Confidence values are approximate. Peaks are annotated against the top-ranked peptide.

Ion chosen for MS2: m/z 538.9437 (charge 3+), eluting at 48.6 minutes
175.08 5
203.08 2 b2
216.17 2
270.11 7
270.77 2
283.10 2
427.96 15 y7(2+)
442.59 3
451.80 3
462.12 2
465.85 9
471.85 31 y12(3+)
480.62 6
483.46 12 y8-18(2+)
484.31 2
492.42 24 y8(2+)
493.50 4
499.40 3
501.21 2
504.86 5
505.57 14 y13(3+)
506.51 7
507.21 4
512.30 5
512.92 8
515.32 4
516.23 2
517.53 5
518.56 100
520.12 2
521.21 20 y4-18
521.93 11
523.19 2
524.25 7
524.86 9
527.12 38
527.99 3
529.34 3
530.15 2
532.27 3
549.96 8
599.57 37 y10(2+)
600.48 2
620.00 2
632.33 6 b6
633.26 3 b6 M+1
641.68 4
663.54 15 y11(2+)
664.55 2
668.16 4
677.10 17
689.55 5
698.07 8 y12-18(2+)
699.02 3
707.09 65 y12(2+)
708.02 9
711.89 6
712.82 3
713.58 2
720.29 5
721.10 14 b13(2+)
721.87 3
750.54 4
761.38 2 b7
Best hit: TTSKVDETVDRAHR
Match confidence: 99%
Alternative assignments: none
Elemental formula: C65H111N23O25; Calculated monoisotopic mass: 1613.8121 Da; Mass error: -1.8 ppm; Backbone bonds with an ion: 7 of 13; From protein: 6-phosphogluconate dehydrogenase, decarboxylating (KIW84_070766, A0A9D4VGJ8); Protein positions: 38-51; Organism: Pisum sativum; Neutral mass: 1613.809 Da

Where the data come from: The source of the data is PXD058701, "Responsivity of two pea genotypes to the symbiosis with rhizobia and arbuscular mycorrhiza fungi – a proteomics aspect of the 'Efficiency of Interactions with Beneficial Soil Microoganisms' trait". The biological material was derived from Lathyrus oleraceus. Roots ground frozen, phenol extraction with methanol/ammonium acetate precipitation, TCEP/iodoacetamide, trypsin digestion, C18 stage-tip cleanup; label-free nanoLC (PepMap C18) DDA on LTQ-Orbitrap XL. Sample conditions: strain: k-8274 (cv. Vendevil, highly responsive); material: root; treatment: Rhizobium leguminosarum bv. viciae RCAM 1026 + arbuscular mycorrhizal fungi; time: 4 weeks growth; medium: non-sterile soil. Digestion: trypsin. The method of fragmentation was CID. Fragment m/z values are accurate only to about 0.5.